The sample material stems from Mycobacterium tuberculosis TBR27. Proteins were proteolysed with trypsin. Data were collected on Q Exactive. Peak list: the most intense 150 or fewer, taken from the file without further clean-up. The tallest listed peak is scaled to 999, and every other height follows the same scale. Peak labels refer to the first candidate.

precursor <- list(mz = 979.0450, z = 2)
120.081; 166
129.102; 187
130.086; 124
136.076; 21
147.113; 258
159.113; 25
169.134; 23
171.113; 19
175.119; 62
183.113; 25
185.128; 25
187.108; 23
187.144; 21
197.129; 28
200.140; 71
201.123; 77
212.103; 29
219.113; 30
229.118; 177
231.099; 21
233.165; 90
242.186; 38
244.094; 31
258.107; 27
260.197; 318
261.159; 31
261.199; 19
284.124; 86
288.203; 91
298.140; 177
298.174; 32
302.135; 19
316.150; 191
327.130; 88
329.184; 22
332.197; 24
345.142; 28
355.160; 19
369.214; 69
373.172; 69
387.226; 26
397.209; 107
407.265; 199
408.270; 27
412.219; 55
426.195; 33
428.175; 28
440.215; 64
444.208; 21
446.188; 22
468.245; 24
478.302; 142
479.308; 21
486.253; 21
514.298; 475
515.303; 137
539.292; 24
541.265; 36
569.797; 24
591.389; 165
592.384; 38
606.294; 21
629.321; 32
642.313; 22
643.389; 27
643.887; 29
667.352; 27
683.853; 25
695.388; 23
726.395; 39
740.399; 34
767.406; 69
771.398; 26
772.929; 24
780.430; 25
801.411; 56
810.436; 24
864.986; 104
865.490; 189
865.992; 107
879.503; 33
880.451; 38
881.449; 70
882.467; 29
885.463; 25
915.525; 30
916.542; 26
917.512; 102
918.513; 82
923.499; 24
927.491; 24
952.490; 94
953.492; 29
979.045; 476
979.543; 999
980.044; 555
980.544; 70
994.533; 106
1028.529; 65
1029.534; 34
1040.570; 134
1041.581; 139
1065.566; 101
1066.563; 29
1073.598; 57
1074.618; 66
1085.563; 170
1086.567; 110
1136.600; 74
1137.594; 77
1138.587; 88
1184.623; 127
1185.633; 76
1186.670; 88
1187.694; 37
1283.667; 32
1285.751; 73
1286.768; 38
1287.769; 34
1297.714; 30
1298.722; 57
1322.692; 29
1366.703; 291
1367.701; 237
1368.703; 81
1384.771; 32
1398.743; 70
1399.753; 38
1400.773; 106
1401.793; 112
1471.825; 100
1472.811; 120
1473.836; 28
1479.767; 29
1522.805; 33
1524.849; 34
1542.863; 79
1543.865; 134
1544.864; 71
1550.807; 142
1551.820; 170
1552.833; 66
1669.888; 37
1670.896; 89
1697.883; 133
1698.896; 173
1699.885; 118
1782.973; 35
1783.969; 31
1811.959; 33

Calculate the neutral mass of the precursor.
Neutral mass = 2 × (m/z − 1.00728) = 1956.075 Da.

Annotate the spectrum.
147.11,y1 +K
260.20,y2 +L
407.27,y3 +F
478.30,y4 +A
591.39,y5 +I
917.51,y8 +PND
1073.60,y9 +R
1186.67,y10 +L
1285.75,y11 +V
643.39,y11++
1400.77,y12 +D
1471.83,y13 +A
1542.86,y14 +A
864.99,y16++ +SV
229.12,b2 +LD
316.15,b3 +S
486.25,b5 +VA
771.40,b8 +ADV
1040.57,b10 +LR
1366.70,b13 +PND
683.85,b13++
1479.77,b14 +I
740.40,b14++
1550.81,b15 +A
1697.88,b16 +F
129.10,y1-H2O
130.09,y1-NH3
242.19,y2-H2O
1524.85,y14-H2O
298.14,b3-H2O
397.21,b4-H2O
468.25,b5-H2O
539.29,b6-H2O
767.41,b15-NH3++
201.12,a2
1522.81,a15
1669.89,a16
979.05,precursor++
159.11,internal SV-CO
171.11,internal VA
185.13,internal IA
187.11,internal SV
212.10,internal PN
219.11,internal AF
233.17,internal FL-CO
258.11,internal AAD
261.16,internal FL
284.12,internal DSV-H2O
302.14,internal DSV
327.13,internal PND
329.18,internal SVAA
332.20,internal IAF
373.17,internal DSVA
440.22,internal PNDI
120.08,imm F
261.20,y2 isotope
408.27,y3 isotope
479.31,y4 isotope
592.38,y5 isotope
643.89,y11++ isotope
865.49,y16++ isotope
865.99,y16++ 2nd isotope
918.51,y8 isotope
979.54,precursor++ isotope
980.04,precursor++ 2nd isotope
980.54,precursor++ 3rd isotope
1041.58,b10 isotope
1074.62,y9 isotope
1286.77,y11 isotope
1287.77,y11 2nd isotope
1367.70,b13 isotope
1368.70,b13 2nd isotope
1401.79,y12 isotope
1472.81,y13 isotope
1473.84,y13 2nd isotope
1543.87,y14 isotope
1544.86,y14 2nd isotope
1551.82,b15 isotope
1552.83,b15 2nd isotope
1698.90,b16 isotope
1699.89,b16 2nd isotope

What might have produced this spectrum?
* LDSVAADVLRPNDIAFLK | secure

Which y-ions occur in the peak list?
y1, y2, y3, y4, y5, y8, y9, y10, y11, y12, y13, y14 and y16.

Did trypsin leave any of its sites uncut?
Zero missed sites.